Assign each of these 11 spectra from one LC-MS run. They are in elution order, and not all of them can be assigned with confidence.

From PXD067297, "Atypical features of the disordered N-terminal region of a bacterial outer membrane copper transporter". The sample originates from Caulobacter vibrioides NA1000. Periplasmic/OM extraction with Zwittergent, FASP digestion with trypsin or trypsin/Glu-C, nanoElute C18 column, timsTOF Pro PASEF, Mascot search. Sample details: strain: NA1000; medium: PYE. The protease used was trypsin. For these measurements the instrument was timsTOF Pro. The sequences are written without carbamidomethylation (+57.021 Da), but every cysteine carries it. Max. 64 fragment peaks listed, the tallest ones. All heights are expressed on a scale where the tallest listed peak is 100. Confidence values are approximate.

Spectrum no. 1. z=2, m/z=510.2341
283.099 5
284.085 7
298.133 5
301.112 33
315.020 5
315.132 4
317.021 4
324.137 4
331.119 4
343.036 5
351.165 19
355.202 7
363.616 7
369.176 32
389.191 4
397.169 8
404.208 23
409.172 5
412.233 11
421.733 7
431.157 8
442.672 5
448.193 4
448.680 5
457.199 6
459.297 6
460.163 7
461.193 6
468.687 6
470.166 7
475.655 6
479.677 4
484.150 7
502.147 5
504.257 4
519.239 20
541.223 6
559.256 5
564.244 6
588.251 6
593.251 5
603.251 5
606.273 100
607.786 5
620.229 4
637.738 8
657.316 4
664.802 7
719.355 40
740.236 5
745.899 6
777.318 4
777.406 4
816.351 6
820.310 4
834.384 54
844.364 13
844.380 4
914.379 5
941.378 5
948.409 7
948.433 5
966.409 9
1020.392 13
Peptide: ANDLSDGAEK
Assignment confidence: 99%
Next best: nothing close
Ions assigned:
- b3-H2O, 283.099
- b3-NH3, 284.085
- b3, 301.112
- b4-NH3, 397.169
- y4, 404.208
- y5, 519.239
- y6-H2O, 588.251
- y6, 606.273
- y7, 719.355
- y8, 834.384
- y9, 948.433

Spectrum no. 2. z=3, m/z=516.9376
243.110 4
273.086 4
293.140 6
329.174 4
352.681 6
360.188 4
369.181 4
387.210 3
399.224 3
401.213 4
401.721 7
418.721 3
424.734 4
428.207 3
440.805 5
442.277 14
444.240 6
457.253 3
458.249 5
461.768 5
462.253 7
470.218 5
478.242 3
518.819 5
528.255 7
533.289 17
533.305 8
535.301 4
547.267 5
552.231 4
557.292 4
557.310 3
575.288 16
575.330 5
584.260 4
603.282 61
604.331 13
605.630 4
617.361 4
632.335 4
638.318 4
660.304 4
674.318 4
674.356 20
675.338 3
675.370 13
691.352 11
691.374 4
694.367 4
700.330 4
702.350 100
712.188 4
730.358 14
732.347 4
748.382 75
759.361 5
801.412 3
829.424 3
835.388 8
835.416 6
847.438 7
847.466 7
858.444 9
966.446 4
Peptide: RSGSASGVVGSAADSLK
Assignment confidence: 90%
Next best: nothing close
Ions assigned:
- b7-H2O^2, 293.140
- b9^2, 401.213
- y4-H2O, 444.240
- y4, 462.253
- b6-H2O, 528.255
- y5, 533.289
- a7, 575.288
- b7, 603.282
- y6, 604.331
- a8, 674.356
- y7, 691.352
- b8, 702.350
- y8-H2O, 730.358
- y8, 748.382
- b9, 801.412
- y9, 847.438
- b10, 858.444

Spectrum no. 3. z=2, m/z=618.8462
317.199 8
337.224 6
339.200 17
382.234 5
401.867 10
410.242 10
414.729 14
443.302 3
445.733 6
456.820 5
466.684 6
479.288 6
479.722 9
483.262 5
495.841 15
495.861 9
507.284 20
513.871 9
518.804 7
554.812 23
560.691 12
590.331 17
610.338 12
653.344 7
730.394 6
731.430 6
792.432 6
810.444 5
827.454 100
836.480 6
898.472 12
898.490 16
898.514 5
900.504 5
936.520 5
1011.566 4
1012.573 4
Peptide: GAPLAPIYHAAR
Assignment confidence: 99%
Next best: nothing close
Ions assigned:
- y3, 317.199
- b4, 339.200
- b5, 410.242
- b6, 507.284
- y10^2, 554.812
- y11^2, 590.331
- precursor-NH3^2, 610.338
- y6, 730.394
- y7, 827.454
- y8, 898.490
- y9, 1011.566
- y9 iso1, 1012.573

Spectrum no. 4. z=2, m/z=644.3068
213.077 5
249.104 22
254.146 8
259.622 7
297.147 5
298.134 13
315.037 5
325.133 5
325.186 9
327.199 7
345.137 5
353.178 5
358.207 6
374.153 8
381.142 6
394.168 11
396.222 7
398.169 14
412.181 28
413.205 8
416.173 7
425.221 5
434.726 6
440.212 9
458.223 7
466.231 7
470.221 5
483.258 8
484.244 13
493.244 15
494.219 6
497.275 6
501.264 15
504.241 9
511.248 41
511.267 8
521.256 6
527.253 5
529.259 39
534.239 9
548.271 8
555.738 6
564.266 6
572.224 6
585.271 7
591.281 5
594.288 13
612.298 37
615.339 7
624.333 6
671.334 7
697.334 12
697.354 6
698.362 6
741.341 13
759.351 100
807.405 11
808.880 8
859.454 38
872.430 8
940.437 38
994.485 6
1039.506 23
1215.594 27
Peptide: AAADSLPAGADVTE
Assignment confidence: 90%
Next best: nothing close
Ions assigned:
- y2, 249.104
- int AADS, 345.137
- b5-H2O, 398.169
- int PAGAD, 412.181
- int DSLP, 413.205
- b5, 416.173
- a6, 501.264
- b6-H2O, 511.248
- b6, 529.259
- y5, 534.239
- b8, 697.354
- y8-H2O, 741.341
- y8, 759.351
- b10-H2O, 807.405
- y9, 872.430
- b11, 940.437
- b12, 1039.506

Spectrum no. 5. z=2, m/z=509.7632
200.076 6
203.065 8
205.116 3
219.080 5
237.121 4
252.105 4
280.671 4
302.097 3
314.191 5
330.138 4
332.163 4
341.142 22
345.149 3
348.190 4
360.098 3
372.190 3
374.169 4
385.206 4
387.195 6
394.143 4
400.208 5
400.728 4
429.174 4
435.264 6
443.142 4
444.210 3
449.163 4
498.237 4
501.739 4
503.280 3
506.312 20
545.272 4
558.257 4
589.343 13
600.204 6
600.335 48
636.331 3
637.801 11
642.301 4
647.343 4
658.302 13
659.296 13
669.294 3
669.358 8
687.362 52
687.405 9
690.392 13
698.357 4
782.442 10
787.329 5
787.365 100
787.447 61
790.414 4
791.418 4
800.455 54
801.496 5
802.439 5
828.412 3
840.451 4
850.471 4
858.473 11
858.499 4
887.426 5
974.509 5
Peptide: SMLSPDQLK
Assignment confidence: 98%
Next best: nothing close
Ions assigned:
- b2, 219.080
- b3, 332.163
- int PDQ, 341.142
- y7^2, 400.728
- b5-H2O, 498.237
- y4, 503.280
- y5, 600.335
- y6-H2O, 669.358
- y6, 687.362
- y7-H2O, 782.442
- y7, 800.455

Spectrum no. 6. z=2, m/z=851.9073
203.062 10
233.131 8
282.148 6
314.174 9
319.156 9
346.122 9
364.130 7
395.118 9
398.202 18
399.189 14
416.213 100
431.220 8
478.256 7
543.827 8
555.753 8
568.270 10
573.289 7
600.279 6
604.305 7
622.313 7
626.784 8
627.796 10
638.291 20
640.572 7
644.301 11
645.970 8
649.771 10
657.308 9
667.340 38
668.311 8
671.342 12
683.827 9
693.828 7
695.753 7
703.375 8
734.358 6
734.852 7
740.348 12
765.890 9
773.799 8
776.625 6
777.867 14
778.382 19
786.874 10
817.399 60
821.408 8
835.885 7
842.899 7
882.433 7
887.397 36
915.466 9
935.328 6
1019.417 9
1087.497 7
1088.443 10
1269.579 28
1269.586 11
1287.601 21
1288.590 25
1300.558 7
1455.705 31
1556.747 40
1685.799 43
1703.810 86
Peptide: APSPSQVNTGFSNPVSN
Assignment confidence: 85%
Next best: something unlisted, 15%
Ions assigned:
- y3, 319.156
- y4-H2O, 398.202
- y4-NH3, 399.189
- y4, 416.213
- b6, 568.270
- b7, 667.340
- precursor-H2O^2, 842.899
- b9, 882.433
- b13-H2O, 1269.586
- b13, 1287.601

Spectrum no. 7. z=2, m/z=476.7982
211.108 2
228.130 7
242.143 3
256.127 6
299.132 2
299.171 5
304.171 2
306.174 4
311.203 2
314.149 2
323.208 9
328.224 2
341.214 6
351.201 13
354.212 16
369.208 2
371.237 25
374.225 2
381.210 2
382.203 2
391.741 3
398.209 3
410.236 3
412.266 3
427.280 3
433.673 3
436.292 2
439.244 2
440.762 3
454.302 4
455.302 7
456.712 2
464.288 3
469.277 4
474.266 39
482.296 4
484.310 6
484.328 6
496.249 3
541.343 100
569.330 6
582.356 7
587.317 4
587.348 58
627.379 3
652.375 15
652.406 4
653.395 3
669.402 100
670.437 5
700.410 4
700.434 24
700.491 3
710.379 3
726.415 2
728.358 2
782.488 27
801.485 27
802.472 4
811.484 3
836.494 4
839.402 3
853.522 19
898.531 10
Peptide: VAIQGLPVR
Assignment confidence: 99%
Next best: nothing close
Ions assigned:
- int IQG, 299.171
- y3-NH3, 354.212
- y3, 371.237
- y7^2, 391.741
- b5, 469.277
- y4, 484.328
- y5, 541.343
- b6, 582.356
- y6-NH3, 652.375
- y6, 669.402
- y7, 782.488
- y8-NH3, 836.494
- y8, 853.522

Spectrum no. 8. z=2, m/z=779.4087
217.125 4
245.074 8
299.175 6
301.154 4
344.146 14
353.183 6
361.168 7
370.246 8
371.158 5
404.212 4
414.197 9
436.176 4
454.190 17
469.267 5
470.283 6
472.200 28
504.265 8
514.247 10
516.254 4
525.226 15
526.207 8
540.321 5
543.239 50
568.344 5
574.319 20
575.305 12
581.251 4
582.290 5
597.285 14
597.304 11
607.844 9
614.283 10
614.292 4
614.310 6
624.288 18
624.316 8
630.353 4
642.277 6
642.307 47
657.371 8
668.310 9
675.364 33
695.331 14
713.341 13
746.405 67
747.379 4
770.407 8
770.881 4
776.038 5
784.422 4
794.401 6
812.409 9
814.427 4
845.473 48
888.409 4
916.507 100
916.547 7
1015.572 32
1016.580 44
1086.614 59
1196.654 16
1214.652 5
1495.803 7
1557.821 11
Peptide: EDVQAVAVATGLDAAK
Assignment confidence: 99%
Next best: nothing close
Ions assigned:
- b2, 245.074
- b3, 344.146
- y4, 404.212
- int DVQA, 414.197
- b4-H2O, 454.190
- b4, 472.200
- b5-H2O, 525.226
- b5-NH3, 526.207
- b5, 543.239
- y6, 574.319
- y13^2, 607.844
- a6, 614.310
- b6-H2O, 624.288
- b6, 642.307
- y14^2, 657.371
- y7, 675.364
- b7-H2O, 695.331
- b7, 713.341
- y8, 746.405
- precursor-H2O^2, 770.407
- a8, 784.422
- b8-H2O, 794.401
- b8, 812.409
- y9, 845.473
- y10, 916.507
- y11, 1015.572
- y12, 1086.614
- y13-H2O, 1196.654
- y13, 1214.652

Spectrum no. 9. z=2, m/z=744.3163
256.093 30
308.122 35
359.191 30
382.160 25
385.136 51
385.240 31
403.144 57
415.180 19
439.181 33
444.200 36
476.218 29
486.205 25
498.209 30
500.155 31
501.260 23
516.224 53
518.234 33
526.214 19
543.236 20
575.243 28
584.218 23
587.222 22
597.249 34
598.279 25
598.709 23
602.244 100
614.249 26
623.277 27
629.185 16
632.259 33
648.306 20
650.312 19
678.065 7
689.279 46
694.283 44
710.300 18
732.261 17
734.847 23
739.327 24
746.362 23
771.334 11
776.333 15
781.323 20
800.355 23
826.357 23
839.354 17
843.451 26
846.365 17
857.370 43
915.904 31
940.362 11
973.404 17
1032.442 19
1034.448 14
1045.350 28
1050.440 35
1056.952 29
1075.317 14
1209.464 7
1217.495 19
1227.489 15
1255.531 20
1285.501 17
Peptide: DASELDPASYGFSE
Assignment confidence: 90%
Next best: nothing close
Ions assigned:
- b3-H2O, 256.093
- int SYG, 308.122
- y3, 382.160
- b4-H2O, 385.136
- b4, 403.144
- y4, 439.181
- b5, 516.224
- y5, 602.244
- int PASYGF, 623.277
- y6, 689.279
- b7-H2O, 710.300
- b8-H2O, 781.323
- y8-H2O, 839.354
- y8, 857.370

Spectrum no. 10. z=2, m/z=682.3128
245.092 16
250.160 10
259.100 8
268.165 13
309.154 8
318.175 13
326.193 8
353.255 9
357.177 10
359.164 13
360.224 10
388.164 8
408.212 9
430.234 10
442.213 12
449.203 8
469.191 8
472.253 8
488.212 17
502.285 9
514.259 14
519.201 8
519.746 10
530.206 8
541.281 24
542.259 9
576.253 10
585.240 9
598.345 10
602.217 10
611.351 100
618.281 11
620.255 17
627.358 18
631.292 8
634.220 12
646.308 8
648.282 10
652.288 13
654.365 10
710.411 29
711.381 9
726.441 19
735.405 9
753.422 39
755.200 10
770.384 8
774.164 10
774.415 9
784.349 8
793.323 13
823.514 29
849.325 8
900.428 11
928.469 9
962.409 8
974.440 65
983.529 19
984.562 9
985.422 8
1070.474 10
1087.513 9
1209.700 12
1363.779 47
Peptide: VGAQMMLDQLEE
Assignment confidence: 45%
Next best: something unlisted, 55%
Ions assigned:
- b6, 618.281
- b9, 974.440
- b10, 1087.513

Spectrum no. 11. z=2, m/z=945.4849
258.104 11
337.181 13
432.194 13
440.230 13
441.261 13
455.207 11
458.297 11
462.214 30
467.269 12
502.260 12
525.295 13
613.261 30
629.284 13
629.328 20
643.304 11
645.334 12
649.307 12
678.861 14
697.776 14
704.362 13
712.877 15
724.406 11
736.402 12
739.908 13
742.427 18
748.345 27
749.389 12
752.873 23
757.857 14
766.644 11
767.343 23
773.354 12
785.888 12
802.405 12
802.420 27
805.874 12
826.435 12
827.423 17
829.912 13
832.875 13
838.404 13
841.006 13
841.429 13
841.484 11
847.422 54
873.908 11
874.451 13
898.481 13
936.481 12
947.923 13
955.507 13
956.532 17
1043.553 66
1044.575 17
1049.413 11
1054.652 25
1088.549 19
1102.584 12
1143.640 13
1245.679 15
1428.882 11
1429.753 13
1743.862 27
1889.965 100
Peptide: MKLDNTVAAVVTGGASGLGE
Assignment confidence: 60%
Next best: something unlisted, 40%
Ions assigned:
- y5, 462.214
- y8-H2O, 629.284
- y9, 748.345
- b16-H2O^2, 749.389
- b7, 802.420
- y10, 847.422
- precursor-H2O^2, 936.481
- b10, 1043.553
- y13, 1088.549
- precursor, 1889.965